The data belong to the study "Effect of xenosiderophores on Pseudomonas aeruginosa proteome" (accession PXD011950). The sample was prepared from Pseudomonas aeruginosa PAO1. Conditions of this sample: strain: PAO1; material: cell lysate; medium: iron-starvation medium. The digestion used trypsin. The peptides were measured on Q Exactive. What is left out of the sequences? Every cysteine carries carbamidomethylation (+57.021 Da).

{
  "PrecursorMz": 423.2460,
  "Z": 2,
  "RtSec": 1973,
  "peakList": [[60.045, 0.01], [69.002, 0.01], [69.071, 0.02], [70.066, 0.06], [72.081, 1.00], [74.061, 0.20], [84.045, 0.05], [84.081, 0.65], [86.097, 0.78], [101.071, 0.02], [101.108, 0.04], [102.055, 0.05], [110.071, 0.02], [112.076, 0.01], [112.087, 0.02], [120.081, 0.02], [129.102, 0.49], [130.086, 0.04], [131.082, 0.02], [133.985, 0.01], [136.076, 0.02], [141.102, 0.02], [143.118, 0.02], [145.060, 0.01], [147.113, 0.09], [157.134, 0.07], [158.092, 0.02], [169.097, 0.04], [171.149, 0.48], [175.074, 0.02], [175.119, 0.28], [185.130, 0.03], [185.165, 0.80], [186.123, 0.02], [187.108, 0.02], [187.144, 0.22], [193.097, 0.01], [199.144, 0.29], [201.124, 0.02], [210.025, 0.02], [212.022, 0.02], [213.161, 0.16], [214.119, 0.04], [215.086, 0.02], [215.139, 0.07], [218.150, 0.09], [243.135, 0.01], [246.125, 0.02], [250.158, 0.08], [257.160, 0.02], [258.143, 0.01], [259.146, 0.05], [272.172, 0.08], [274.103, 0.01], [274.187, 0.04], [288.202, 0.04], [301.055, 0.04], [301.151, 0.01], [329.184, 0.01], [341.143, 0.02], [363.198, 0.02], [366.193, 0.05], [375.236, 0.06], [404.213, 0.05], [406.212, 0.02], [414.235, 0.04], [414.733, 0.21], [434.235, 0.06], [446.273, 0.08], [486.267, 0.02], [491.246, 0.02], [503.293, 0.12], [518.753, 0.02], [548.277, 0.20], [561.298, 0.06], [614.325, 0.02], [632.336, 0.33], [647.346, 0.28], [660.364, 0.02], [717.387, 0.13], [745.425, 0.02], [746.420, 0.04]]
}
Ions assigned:
175.119 y1 +R
446.273 y4 +SLA
561.298 y5 +D
660.364 y6 +V
717.387 y7 +G
186.123 b2 +KG
158.092 y1-NH3
169.097 b2-NH3
101.108 a1
414.235 precursor-H2O++
414.733 precursor-NH3++
60.045 imm(S)
72.081 imm(V)
84.081 imm(K-NH3)
86.097 imm(L/I)
112.087 imm(R-NH3)
Proposed peptide: KGVDSLAR
P(correct): 0.45
Alternatives: KGVEGSIR (prob. 0.30)
Measured neutral mass: 844.477 Da